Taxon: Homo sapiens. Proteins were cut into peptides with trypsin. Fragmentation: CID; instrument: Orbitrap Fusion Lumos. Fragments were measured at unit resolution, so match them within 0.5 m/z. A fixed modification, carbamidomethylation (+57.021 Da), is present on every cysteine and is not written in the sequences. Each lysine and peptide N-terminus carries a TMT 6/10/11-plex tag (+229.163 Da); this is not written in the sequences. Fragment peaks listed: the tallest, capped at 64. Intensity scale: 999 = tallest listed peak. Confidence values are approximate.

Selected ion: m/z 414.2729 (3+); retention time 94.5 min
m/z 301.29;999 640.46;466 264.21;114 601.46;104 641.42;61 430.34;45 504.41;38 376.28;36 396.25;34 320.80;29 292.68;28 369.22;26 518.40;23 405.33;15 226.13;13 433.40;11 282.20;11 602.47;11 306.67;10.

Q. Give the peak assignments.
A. 264.21 = b3^2, 301.29 = y3^2, 320.80 = b4^2, 369.22 = b5^2, 376.28 = y1, 430.34 = b2, 504.41 = y2, 601.46 = y3, 602.47 = y3 M+1, 640.46 = b4, 641.42 = b4 M+1

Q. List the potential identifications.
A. SIPLPQK 0.85; else SIPIPQK 0.10